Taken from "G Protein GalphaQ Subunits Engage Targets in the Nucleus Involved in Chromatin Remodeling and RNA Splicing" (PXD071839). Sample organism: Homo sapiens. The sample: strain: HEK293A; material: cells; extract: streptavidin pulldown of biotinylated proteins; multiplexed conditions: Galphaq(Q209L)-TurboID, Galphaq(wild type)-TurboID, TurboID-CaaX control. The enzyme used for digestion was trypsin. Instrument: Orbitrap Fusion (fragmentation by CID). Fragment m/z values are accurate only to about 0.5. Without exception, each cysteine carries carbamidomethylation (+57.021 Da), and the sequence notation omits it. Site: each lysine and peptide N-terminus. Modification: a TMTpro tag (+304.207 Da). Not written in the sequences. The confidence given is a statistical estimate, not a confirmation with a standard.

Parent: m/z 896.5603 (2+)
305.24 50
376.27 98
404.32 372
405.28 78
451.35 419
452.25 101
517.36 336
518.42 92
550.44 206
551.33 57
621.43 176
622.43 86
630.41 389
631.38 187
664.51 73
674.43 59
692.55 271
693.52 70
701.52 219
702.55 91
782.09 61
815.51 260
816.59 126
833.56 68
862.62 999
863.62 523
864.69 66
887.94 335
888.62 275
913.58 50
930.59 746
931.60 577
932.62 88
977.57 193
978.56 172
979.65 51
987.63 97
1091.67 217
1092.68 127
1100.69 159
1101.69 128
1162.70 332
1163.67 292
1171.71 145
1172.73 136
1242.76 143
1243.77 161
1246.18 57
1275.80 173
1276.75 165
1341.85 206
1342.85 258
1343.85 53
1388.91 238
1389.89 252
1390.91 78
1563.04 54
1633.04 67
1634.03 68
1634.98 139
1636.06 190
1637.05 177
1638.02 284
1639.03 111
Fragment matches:
- 451.35: y1 +K
- 550.44: y2 +V
- 621.43: y3 +A
- 692.55: y4 +A
- 862.62: y6 +GI
- 977.57: y7 +N(deam)
- 1091.67: y8 +N
- 1162.70: y9 +A
- 1275.80: y10 +I
- 1388.91: y11 +L
- 404.32: b1 +V
- 517.36: b2 +L
- 630.41: b3 +I
- 701.52: b4 +A
- 815.51: b5 +N
- 930.59: b6 +N(deam)
- 987.63: b7 +G
- 1100.69: b8 +I
- 1171.71: b9 +A
- 1242.76: b10 +A
- 1341.85: b11 +V
- 674.43: y4-H2O
- 913.58: b6-NH3
- 376.27: a1
- 887.94: prec-H2O^2
- 405.28: b1 isotope
- 452.25: y1 isotope
- 518.42: b2 isotope
- 551.33: y2 isotope
- 622.43: y3 isotope
- 631.38: b3 isotope
- 693.52: y4 isotope
- 702.55: b4 isotope
- 816.59: b5 isotope
- 863.62: y6 isotope
- 1092.68: y8 isotope
- 1101.69: b8 isotope
- 1163.67: y9 isotope
- 1172.73: b9 isotope
- 1276.75: y10 isotope
- 1389.89: y11 isotope
Proposed sequence: VLIANN(deam)GIAAVK
Match probability: 0.99
Monoisotopic mass: 1791.1115 Da | Precursor mass error: -3.0 ppm | Explained intensity: 75% | Cleavages seen: 11 of 11 | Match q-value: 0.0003 | Measured neutral mass: 1791.106 Da | Residues the ladder does not order: none